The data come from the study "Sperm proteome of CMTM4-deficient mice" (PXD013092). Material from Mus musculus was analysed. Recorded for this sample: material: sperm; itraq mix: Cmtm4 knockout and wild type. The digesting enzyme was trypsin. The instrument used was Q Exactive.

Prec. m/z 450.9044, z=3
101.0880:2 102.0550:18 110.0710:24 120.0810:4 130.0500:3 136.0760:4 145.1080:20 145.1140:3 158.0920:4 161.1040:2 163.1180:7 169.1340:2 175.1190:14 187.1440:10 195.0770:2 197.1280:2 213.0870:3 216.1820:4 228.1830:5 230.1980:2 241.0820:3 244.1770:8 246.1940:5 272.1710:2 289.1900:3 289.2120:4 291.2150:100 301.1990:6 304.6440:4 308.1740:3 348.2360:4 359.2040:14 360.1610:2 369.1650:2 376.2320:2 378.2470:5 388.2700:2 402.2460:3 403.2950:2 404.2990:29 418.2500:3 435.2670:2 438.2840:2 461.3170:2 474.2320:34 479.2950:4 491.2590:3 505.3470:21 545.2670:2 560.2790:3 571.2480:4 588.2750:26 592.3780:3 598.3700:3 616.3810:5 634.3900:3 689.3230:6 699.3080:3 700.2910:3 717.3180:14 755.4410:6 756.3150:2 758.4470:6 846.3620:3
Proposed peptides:
1) (itraq4)-VDDNEETIK(itraq4) 99%
Modifications: an iTRAQ 4-plex tag on the N-terminus and an iTRAQ 4-plex tag on K9
Elemental formula: C51[13C]6H95N13[15N]2O22
Calculated monoisotopic mass: 1349.6918 Da
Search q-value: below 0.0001
From protein: Adenylate kinase isoenzyme 1 (Ak1, Q9R0Y5)
Position in protein: 139-147
Protein's organism: Mus musculus
Measured neutral mass: 1349.691 Da
Residues whose order the peaks leave open: none
Peaks accounted for: y1 +K(itraq4) 291.2150; y2 +I 404.2990; y3 +T 505.3470; y4 +E 634.3900; b1 +(itraq4)-V 244.1770; b2 +D 359.2040; b3 +D 474.2320; b4 +N 588.2750; b5 +E 717.3180; b6 +E 846.3620; y4-18 616.3810; y8-18^2 545.2670; b4-17 571.2480; b5-18 699.3080; b5-17 700.2910; a1 216.1820; a4 560.2790; a5 689.3230; imm(E) 102.0550; intact tag 145.1080